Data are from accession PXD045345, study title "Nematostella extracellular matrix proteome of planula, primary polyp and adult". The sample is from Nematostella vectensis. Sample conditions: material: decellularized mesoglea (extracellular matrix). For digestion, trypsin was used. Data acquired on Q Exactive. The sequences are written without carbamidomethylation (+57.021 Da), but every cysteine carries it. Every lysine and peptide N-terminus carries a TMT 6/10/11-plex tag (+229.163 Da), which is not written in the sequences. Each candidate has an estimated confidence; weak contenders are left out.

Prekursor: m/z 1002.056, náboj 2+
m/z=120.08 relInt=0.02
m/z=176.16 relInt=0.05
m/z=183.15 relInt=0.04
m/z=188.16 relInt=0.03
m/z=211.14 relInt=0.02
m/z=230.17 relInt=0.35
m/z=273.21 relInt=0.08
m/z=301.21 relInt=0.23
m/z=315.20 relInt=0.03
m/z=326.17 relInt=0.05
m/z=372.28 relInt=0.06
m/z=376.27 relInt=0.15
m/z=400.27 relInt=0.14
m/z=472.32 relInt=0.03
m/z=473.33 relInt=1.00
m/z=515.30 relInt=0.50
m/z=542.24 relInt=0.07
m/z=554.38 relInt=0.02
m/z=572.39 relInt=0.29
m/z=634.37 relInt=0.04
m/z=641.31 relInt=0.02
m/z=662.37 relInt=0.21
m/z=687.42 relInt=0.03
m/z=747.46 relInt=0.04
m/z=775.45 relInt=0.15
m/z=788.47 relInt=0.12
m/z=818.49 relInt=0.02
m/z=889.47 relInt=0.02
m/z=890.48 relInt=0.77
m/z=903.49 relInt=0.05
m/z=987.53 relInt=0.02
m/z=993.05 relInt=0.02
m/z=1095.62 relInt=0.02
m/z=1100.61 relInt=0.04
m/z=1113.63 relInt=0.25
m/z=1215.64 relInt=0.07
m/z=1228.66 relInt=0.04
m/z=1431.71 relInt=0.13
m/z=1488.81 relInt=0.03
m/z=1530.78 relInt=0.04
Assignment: AVDFLDPIDTDVPK
ID confidence: very strong, 99%
PTMs: only the fixed ones | Bond coverage: 13 of 13 | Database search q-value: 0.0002 | Source protein: Radial spoke head protein 9 homolog (NEMVEDRAFT_v1g149996, A7T8C0) | Position in protein: 179-192 | Observed mass: 2002.097 Da
Annotation: 120.08 immonium F | 183.15 internal PI-CO | 211.14 internal PI | 230.17 whole tag | 273.21 a1 | 301.21 b1 | 326.17 internal LDP | 372.28 a2 | 376.27 y1 | 400.27 b2 | 473.33 y2 | 515.30 b3 | 542.24 internal PIDTD | 554.38 y3-H2O | 572.39 y3 | 634.37 a4 | 641.31 internal PIDTDV | 662.37 b4 | 687.42 y4 | 747.46 a5 | 775.45 b5 | 788.47 y5 | 890.48 b6 | 903.49 y6 | 987.53 b7 | 993.05 precursor-H2O^2+ | 1095.62 y8-H2O | 1100.61 b8 | 1113.63 y8 | 1215.64 b9 | 1228.66 y9 | 1431.71 b11 | 1488.81 y11 | 1530.78 b12